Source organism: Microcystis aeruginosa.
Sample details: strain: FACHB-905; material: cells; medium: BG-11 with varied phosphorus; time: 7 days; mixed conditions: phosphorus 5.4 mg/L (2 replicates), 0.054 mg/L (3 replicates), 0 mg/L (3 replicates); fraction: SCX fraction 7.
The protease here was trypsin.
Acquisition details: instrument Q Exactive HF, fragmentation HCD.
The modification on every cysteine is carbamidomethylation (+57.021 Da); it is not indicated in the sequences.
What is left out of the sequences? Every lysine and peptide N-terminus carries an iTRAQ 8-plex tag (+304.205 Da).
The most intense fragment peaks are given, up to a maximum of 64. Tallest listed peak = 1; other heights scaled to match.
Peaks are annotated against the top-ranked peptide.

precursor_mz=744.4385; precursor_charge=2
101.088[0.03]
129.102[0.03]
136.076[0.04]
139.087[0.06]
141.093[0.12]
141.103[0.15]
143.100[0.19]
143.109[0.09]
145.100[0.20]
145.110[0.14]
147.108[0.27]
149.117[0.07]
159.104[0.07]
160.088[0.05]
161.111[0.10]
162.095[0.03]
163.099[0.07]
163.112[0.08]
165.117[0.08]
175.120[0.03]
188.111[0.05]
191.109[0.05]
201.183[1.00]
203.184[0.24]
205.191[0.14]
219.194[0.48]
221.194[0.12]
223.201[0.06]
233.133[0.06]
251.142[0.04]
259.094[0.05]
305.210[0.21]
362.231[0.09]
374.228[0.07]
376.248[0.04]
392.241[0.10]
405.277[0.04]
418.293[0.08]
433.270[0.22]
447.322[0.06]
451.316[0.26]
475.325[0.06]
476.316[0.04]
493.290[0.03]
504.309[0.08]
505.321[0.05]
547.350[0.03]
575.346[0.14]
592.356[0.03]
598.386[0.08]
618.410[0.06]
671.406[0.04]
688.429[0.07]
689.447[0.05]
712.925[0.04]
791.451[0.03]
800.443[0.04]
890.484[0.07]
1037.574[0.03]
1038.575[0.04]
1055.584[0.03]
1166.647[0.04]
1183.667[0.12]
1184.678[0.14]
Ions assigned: intact tag at 305.210; a1 at 405.277; b1 at 433.270; y1 at 451.316; a2 at 476.316; b2 at 504.309; a3 at 547.350; b3 at 575.346; y2 at 598.386; b4-NH3 at 671.406; b4 at 688.429; y4 at 800.443; b6 at 890.484; y7-NH3 at 1038.575
Leading candidate: QAAISDFK (99%)
Calculated monoisotopic mass: 1486.8605 Da | Mass error: +1.3 ppm | Explained intensity: 20% | Backbone bonds with an ion: 6 of 7 | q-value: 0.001 | From protein: Large ribosomal subunit protein uL2 (rplB, B0JI00) | Position in protein: 15-22 | Species: Microcystis aeruginosa | Measured neutral mass: 1486.862 Da | Residues the ladder does not order: S5-D6